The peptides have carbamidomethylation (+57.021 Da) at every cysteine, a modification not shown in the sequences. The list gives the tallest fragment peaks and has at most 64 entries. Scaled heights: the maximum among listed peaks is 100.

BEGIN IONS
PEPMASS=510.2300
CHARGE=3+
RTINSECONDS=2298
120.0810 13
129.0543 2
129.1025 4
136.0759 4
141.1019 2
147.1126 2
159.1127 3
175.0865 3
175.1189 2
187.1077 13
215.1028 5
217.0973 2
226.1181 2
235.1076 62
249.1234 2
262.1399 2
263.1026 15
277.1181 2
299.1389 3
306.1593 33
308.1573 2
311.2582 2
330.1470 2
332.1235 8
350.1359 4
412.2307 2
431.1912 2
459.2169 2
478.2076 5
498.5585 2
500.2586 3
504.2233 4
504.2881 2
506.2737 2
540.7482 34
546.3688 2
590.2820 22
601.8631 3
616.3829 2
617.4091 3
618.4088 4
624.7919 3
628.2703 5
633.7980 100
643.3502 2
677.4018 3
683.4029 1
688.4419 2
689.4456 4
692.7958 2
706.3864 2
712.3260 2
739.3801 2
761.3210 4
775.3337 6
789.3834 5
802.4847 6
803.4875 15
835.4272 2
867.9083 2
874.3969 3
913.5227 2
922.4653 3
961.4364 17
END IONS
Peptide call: DFSVYRPADGDMR - probable
PTMs: none
Elemental formula: C65H97N19O22S
Calculated monoisotopic mass: 1527.6776 Da
Precursor mass error: -6.2 ppm
Protein match: BBSome complex assembly protein BBS10 (BBS10, Q8TAM1)
Measured neutral mass: 1527.668 Da
Order not fixed by the main ion series: D1-F2, P7-D9, G10-D11
Labelled peaks:
120.0810 F immonium
136.0759 Y immonium
159.1127 SV-CO internal
175.1189 y1
187.1077 SV internal
235.1076 a2
263.1026 b2
306.1593 y2
332.1235 b3-H2O
350.1359 b3
431.1912 b4-H2O
459.2169 y8²⁺
478.2076 y4
506.2737 SVYR internal
540.7482 y9²⁺
590.2820 y10²⁺
624.7919 y11-H2O²⁺
633.7980 y11²⁺
761.3210 y7

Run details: Taxonomy: Homo sapiens. Digestion protease: trypsin. Peptide fragmentation: HCD.